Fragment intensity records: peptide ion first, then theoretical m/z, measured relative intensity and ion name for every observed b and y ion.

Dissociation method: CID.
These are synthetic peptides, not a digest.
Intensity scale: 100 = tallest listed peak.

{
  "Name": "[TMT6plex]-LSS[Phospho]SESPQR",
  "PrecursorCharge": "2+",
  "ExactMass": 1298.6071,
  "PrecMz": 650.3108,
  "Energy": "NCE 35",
  "mass": [303.178, 343.254, 400.230, 430.286, 487.262, 597.285, 616.305, 703.337, 813.359, 870.335, 900.391, 957.367, 997.444, 1125.503],
  "I": [1, 14, 40, 7, 100, 12, 8, 58, 45, 2, 7, 3, 2, 7],
  "ann": ["y2+", "b1+", "y3+", "b2+", "y4+", "b3+", "y5+", "y6+", "b5+", "y7+", "b6+", "y8+", "b7+", "b8+"]
}

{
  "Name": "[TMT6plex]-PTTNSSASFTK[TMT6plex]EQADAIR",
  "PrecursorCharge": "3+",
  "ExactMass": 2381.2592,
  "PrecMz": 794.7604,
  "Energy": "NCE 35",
  "mass": [359.240, 428.271, 474.267, 529.318, 545.304, 580.335, 630.859, 643.361, 673.363, 704.393, 730.393, 747.909, 783.428, 802.405, 817.425, 855.459, 870.460, 888.462, 919.488, 927.481, 955.007, 975.494, 978.005, 1012.520, 1028.529, 1048.039, 1104.581, 1122.563, 1159.663, 1260.711, 1407.779],
  "I": [24, 2, 3, 2, 3, 2, 4, 4, 9, 4, 7, 4, 6, 2, 4, 15, 5, 4, 10, 3, 7, 3, 6, 100, 5, 18, 21, 2, 2, 2, 1],
  "ann": ["y3+", "b2+", "y4+", "b3+", "y5+", "y8++", "y9++", "b4+", "y6+", "y10++", "b5+", "y11++", "y12++", "y7+", "b6+", "b12++", "y14++", "b7+", "b13++", "y15++", "b14++", "b8+", "y16++", "b15++", "y17++", "b16++", "b17++", "b9+", "y8+", "y9+", "y10+"]
}

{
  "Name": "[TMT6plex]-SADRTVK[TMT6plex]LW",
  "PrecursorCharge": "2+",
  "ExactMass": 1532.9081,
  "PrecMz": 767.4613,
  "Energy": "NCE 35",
  "mass": [317.202, 388.239, 430.245, 438.281, 503.266, 516.332, 573.845, 609.364, 659.367, 665.416, 675.439, 760.415, 774.508, 859.484, 875.555, 1031.656, 1146.683, 1216.741, 1217.720],
  "I": [2, 3, 3, 1, 43, 90, 5, 74, 8, 100, 36, 3, 6, 7, 17, 35, 2, 1, 3],
  "ann": ["b1+", "b2+", "b6++", "y5++", "b3+", "y6++", "y7++", "y8++", "b4+", "b8++", "y3+", "b5+", "y4+", "b6+", "y5+", "y6+", "y7+", "b7+", "y8+"]
}

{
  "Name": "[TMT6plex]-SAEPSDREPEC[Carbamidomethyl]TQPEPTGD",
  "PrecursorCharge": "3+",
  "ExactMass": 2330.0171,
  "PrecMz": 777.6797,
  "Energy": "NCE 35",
  "mass": [389.167, 486.751, 551.272, 615.262, 664.320, 743.321, 744.335, 794.859, 844.368, 859.352, 907.415, 972.495, 1004.399, 1070.986, 1230.494],
  "I": [15, 2, 7, 37, 7, 4, 6, 8, 2, 100, 1, 69, 2, 2, 2],
  "ann": ["y4+", "b7++", "b8++", "y6+", "b10++", "y7+", "b11++", "b12++", "y8+", "y15++", "b14++", "b7+", "y9+", "b17++", "y11+"]
}

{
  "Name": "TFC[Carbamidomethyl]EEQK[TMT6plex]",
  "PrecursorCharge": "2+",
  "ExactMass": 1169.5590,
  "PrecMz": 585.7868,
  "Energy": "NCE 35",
  "mass": [249.123, 376.276, 409.154, 461.729, 504.334, 535.263, 538.197, 633.377, 667.239, 762.419, 795.298, 922.450],
  "I": [4, 45, 6, 100, 40, 7, 13, 31, 13, 28, 17, 22],
  "ann": ["b2+", "y1+", "b3+", "y5++", "y2+", "y6++", "b4+", "y3+", "b5+", "y4+", "b6+", "y5+"]
}

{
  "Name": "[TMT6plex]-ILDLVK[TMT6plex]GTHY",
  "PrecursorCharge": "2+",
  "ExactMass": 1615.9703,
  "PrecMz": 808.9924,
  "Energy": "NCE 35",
  "mass": [319.140, 343.254, 420.188, 456.338, 477.209, 523.813, 571.365, 581.327, 599.402, 637.869, 649.926, 684.449, 718.456, 783.518, 834.467, 933.536, 1046.620, 1140.776, 1161.646, 1197.797, 1274.731, 1298.845],
  "I": [6, 17, 1, 10, 6, 2, 100, 3, 10, 4, 17, 17, 96, 18, 23, 12, 64, 15, 15, 4, 21, 9],
  "ann": ["y2+", "b1+", "y3+", "b2+", "y4+", "y7++", "b3+", "y8++", "b7++", "y9++", "b8++", "b4+", "b9++", "b5+", "y5+", "y6+", "y7+", "b6+", "y8+", "b7+", "y9+", "b8+"]
}

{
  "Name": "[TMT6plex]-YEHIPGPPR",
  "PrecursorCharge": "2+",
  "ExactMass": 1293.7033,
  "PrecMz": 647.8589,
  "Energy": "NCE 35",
  "mass": [213.627, 272.172, 369.224, 386.713, 393.234, 426.246, 435.240, 451.746, 463.750, 512.277, 522.276, 523.299, 560.803, 636.383, 659.335, 772.419, 773.442, 869.472, 902.484, 926.493, 1023.546, 1120.599],
  "I": [1, 1, 4, 2, 14, 4, 1, 2, 14, 3, 45, 100, 5, 21, 61, 79, 70, 3, 20, 8, 2, 7],
  "ann": ["y4++", "y2+", "y3+", "b4++", "b1+", "y4+", "b5++", "y8++", "b6++", "b7++", "b2+", "y5+", "b8++", "y6+", "b3+", "b4+", "y7+", "b5+", "y8+", "b6+", "b7+", "b8+"]
}